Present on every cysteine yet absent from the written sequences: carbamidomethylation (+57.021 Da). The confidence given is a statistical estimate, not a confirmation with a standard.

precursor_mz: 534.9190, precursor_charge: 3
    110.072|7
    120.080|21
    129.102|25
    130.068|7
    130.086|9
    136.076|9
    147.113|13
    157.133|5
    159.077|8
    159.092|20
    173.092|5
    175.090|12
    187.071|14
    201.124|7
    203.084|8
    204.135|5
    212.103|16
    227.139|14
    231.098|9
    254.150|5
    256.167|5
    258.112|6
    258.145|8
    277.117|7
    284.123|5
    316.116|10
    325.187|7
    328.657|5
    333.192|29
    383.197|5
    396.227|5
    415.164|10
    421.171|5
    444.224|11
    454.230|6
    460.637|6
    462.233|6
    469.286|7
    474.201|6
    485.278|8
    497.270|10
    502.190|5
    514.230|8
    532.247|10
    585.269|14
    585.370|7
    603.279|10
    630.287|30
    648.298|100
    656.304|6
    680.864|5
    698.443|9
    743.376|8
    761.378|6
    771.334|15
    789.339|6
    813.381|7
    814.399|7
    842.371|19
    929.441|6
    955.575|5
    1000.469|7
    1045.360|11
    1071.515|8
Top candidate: MATEVAAD(-h2o)ALGEEWK
Confidence: likely
Other contenders: MATEVAADALGE(-h2o)EWK - unlikely
Assigned peaks, taking the likeliest candidate: 129.102: y1-H2O; 130.086: y1-NH3; 147.113: y1; 159.077: internal GE-CO; 159.092: Imm-W; 173.092: internal AT; 175.090: a2; 187.071: internal GE; 203.084: b2; 231.098: internal TE; 316.116: internal GEE; 333.192: y2; 415.164: b4-H2O; 444.224: y3-H2O; 462.233: y3; 502.190: internal GEEW; 514.230: b5-H2O; 532.247: b5; 585.269: b6-H2O; 603.279: b6; 630.287: y5-H2O; 648.298: y5; 656.304: b7-H2O; 743.376: y6-H2O; 761.378: y6; 771.334: b8; 814.399: y7-H2O; 842.371: b9; 929.441: y8; 1000.469: y9; 1071.515: y10

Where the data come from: The sample originates from Homo sapiens. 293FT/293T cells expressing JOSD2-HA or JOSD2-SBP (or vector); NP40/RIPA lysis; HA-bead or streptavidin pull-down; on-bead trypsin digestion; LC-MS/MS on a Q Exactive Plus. The sample: material: cell lysate affinity pull-down. Digestion: trypsin. Acquisition: HCD on Q Exactive Plus.